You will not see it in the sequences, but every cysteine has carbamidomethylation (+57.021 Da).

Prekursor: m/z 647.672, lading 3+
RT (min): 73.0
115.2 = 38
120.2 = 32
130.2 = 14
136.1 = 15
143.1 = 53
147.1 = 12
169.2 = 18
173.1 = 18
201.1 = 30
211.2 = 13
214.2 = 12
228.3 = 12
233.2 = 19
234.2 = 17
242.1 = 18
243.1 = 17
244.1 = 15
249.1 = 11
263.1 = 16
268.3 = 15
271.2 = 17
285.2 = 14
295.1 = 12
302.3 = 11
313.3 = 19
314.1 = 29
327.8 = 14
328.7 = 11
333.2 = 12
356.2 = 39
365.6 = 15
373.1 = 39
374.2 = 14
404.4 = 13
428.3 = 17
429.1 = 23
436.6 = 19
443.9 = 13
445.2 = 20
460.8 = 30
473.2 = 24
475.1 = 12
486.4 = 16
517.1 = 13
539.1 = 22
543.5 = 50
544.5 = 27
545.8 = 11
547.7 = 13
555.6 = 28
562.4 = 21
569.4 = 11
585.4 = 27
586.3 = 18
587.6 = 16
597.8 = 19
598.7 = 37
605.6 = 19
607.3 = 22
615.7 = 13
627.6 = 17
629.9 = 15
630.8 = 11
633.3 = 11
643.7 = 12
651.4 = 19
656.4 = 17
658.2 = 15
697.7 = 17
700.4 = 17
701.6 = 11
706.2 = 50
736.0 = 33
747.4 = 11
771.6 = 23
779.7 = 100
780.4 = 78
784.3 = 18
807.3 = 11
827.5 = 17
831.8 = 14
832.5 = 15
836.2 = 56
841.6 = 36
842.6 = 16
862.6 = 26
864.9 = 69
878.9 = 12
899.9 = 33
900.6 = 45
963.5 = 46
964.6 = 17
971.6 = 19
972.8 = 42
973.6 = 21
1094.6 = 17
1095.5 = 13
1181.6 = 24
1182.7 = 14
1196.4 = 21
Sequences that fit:
1) AAAGLFDVSHMGQIAVTPR: 0.99
Calculated monoisotopic mass: 1939.9938 Da
Protein's organism: Methylorubrum extorquens
Neutral mass: 1939.994 Da
Ion assignments:
a2: 115.2
imm F: 120.2
b2: 143.1
b3: 214.2
b4: 271.2
y3: 373.1
y3 iso1: 374.2
y5: 543.5
y10^2: 555.6
y11^2: 598.7
b13^2: 643.7
y6: 656.4
y13^2: 706.2
y14^2: 779.7
b9: 832.5
y15^2: 836.2
y8: 841.6
y8 iso1: 842.6
y16^2: 864.9
y17^2: 899.9
y9: 972.8
y9 iso1: 973.6

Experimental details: organism=Methylorubrum extorquens PA1. Experimental condition: strain: PA1; material: bacterial cells. The enzyme used for digestion was trypsin. Spectra were recorded on Orbitrap Fusion using HCD fragmentation. Low-resolution MS/MS; allow 0.5 m/z on fragment masses.